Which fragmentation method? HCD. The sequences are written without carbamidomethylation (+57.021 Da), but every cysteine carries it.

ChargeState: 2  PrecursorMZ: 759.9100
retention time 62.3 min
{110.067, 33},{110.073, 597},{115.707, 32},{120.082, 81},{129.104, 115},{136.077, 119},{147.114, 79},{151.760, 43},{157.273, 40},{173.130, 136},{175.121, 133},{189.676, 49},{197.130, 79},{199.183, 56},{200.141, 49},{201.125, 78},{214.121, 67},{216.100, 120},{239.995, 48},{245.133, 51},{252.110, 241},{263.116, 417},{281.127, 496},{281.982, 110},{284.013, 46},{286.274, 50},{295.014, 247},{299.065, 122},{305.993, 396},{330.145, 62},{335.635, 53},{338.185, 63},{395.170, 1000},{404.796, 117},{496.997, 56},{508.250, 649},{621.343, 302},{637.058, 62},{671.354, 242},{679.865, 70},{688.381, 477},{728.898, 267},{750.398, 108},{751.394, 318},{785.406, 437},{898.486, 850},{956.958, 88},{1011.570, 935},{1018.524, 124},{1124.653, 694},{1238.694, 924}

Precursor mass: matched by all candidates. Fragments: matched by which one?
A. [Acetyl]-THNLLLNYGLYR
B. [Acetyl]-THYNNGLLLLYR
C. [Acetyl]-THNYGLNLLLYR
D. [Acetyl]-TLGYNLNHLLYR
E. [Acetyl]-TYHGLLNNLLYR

A, [Acetyl]-THNLLLNYGLYR.

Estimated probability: 99%
Annotation: H immonium at 110.073; Y immonium at 136.077; y1 at 175.121; int(HN) at 252.110; b2-H2O at 263.116; b2 at 281.127; y2 at 338.185; b3 at 395.170; b4 at 508.250; b5 at 621.343; y5 at 671.354; y11-NH3²⁺ at 679.865; y11²⁺ at 688.381; p-NH3²⁺ at 751.394; y6 at 785.406; y7 at 898.486; y8 at 1011.570; y9 at 1124.653; y10 at 1238.694